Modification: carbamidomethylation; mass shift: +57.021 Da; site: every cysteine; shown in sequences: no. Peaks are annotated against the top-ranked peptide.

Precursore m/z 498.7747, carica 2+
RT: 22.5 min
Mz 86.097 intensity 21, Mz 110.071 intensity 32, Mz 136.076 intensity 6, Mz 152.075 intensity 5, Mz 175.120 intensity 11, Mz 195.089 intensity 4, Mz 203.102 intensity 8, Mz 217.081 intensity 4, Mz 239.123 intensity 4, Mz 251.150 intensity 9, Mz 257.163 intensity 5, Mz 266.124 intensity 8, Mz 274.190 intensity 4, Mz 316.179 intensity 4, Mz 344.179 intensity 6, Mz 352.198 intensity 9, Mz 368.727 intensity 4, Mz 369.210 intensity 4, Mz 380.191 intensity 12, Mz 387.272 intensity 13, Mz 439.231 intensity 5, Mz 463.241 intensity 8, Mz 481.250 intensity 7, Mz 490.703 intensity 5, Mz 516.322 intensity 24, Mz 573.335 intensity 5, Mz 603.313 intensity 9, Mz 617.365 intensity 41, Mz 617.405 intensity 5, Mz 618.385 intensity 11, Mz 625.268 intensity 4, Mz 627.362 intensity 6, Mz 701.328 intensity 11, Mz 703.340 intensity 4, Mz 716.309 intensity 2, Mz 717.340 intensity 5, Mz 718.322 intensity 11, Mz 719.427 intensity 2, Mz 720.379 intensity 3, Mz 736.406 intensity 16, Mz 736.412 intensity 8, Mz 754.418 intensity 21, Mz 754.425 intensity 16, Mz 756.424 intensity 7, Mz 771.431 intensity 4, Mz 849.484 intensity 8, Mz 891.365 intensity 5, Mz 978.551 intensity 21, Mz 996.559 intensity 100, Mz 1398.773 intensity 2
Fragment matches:
* 86.097 = imm(L/I)
* 110.071 = imm(H)
* 175.120 = y1
* 257.163 = y2-NH3
* 274.190 = y2
* 352.198 = a3
* 369.210 = y6-NH3++
* 380.191 = b3
* 387.272 = y3
* 463.241 = b4-H2O
* 481.250 = b4
* 516.322 = y4
* 617.365 = y5
* 736.412 = y6-H2O
* 754.418 = y6
* 849.484 = y7-H2O
* 996.559 = p
Proposed sequence: [Acetyl]-SLHTEIVR
Estimated confidence: 99%
Modified residues: acetylation on the N-terminus | Elemental formula: C43H73N13O14 | Theoretical neutral mass: 995.5400 Da | Precursor mass error: -5.2 ppm | Backbone bonds with an ion: 6 of 7 | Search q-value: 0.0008

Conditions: Species: Schistosoma haematobium. Sample details: run type: fraction series; strain: Egyptian strain; extract: OFFGEL fraction, trypsin digest; fraction: 8. The protease here was trypsin. Spectra from TripleTOF 5600.